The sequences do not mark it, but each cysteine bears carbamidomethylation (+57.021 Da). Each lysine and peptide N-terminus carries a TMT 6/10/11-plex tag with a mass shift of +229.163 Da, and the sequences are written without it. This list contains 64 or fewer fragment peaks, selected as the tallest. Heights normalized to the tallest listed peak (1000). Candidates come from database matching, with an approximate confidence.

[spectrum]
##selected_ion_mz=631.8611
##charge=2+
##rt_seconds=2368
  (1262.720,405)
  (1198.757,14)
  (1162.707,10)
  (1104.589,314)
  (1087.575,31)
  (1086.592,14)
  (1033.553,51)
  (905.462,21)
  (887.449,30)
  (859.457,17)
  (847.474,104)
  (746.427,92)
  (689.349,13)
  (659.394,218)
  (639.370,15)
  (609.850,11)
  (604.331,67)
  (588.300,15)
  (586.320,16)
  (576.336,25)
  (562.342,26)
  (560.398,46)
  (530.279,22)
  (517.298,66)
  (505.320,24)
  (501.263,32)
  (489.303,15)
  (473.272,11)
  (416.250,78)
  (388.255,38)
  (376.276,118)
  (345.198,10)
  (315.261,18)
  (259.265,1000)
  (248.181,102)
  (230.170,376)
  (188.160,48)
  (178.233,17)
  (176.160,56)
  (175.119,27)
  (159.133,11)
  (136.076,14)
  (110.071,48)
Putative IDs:
1) WTSPGEK, 0.99
Modifications: only the fixed ones
Chemical formula: C52[13C]8H93N11[15N]2O16
Explained intensity: 47%
Organism: Bacillus subtilis
Measured neutral mass: 1261.708 Da
Specificity: one end was not made by the enzyme
Ion assignments: 376.276 is y1 +K, 505.320 is y2 +E, 562.342 is y3 +G, 659.394 is y4 +P, 746.427 is y5 +S, 847.474 is y6 +T, 416.250 is b1 +W, 517.298 is b2 +T, 604.331 is b3 +S, 887.449 is b6 +PGE, 586.320 is b3-H2O, 388.255 is a1, 489.303 is a2, 576.336 is a3, 859.457 is a6, 1262.720 is parent, 230.170 is cleaved tag

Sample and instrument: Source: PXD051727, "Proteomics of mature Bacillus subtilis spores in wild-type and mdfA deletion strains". Sample: Bacillus subtilis PY79. Recorded for this sample: strain: PY79; material: mature spores; extract: high pH reversed-phase peptide fraction; fraction: 5. Protease used: trypsin. Mass spectrometer: Orbitrap Fusion.